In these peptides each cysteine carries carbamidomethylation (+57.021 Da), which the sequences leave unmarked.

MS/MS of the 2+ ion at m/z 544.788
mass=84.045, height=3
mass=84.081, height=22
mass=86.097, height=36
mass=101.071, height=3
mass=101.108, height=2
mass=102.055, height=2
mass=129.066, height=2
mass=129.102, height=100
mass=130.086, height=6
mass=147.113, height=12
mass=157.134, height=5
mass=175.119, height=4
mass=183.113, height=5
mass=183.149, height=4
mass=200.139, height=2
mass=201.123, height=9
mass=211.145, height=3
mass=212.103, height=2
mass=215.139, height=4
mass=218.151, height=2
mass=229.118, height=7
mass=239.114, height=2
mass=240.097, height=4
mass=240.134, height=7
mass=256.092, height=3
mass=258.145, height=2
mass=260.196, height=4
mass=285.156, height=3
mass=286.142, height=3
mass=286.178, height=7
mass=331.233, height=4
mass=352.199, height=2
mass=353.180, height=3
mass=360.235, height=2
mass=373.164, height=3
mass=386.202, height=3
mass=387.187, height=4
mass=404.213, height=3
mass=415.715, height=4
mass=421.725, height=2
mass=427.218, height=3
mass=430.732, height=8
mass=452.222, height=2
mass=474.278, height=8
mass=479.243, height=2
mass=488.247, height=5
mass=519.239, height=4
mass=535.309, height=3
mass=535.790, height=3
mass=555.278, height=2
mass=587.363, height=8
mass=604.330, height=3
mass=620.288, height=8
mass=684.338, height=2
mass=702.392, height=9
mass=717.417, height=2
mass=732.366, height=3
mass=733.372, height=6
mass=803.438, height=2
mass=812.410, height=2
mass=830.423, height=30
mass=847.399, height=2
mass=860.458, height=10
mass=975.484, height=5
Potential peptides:
- LDGTDINGRK | 50%
- LDGTDLNGRK | 50%
Precursor neutral mass: 1087.561 Da
Annotated peaks (top candidate): 147.113 -> y1, 360.235 -> y3, 474.278 -> y4, 587.363 -> y5, 702.392 -> y6, 803.438 -> y7, 860.458 -> y8, 430.732 -> y8 2+, 975.484 -> y9, 488.247 -> y9 2+, 229.118 -> b2, 286.142 -> b3, 387.187 -> b4, 129.102 -> y1-H2O, 130.086 -> y1-NH3, 421.725 -> y8-H2O 2+, 479.243 -> y9-H2O 2+, 201.123 -> a2, 258.145 -> a3, 285.156 -> int ING, 84.081 -> imm. K-NH3, 86.097 -> imm. L/I, 101.108 -> imm. K

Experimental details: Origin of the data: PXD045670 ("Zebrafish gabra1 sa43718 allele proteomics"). Sample: Danio rerio. Conditions of this sample: material: whole brain homogenate. Protein digestion was performed with trypsin. Measured on Q Exactive.